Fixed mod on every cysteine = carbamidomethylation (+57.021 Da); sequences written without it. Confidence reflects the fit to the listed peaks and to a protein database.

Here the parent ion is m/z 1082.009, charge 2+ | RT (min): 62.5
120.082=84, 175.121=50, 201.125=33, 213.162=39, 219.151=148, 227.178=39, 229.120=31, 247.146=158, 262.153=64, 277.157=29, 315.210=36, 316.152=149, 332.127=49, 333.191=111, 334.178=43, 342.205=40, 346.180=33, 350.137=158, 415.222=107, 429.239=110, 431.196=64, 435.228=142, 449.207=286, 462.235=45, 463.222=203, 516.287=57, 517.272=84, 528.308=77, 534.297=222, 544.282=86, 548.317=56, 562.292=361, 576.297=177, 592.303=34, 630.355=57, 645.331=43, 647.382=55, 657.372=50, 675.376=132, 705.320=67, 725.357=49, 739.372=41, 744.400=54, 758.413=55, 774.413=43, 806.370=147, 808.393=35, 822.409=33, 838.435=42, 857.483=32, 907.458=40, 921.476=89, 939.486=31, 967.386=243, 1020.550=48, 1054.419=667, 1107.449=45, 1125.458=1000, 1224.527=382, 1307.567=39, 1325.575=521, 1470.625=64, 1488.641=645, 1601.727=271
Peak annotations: 175.12 (y1); 262.15 (y2); 333.19 (y3); 462.24 (y4); 967.39 (y8); 1054.42 (y9); 1125.46 (y10); 1224.53 (y11); 1325.58 (y12); 1488.64 (y13); 1601.73 (y14); 247.15 (b2); 334.18 (b3); 449.21 (b4); 562.29 (b5); 675.38 (b6); 838.44 (b7); 939.49 (b8); 1107.45 (y10-18); 1307.57 (y12-18); 1470.63 (y13-18); 431.20 (b4-18); 544.28 (b5-18); 657.37 (b6-18); 921.48 (b8-18); 1020.55 (b9-18); 219.15 (a2); 534.30 (a5); 647.38 (a6); 201.13 (internal TV); 227.18 (internal II); 229.12 (internal DI); 277.16 (internal IY); 316.15 (internal SDI); 332.13 (internal FSD-18); 342.21 (internal DII); 350.14 (internal FSD); 429.24 (internal SDII); 435.23 (internal YTVA); 463.22 (internal FSDI); 120.08 (imm(F))
Candidate: VFSDIIYTVASCTEN(deam)EASR
Estimated probability: 99%
Mods: deamidation on N15; Explained intensity: 83%; Backbone bonds with an ion: 14 of 18; Source protein: THO complex subunit 2 (THOC2, Q8NI27); Protein positions: 1020-1038; Species: Homo sapiens; Measured neutral mass: 2162.003 Da; Order not shown by the fragments: V1-F2, C12-N15

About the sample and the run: Biological source: Homo sapiens. Enzymatic digestion was performed using trypsin. Fragmentation technique: HCD.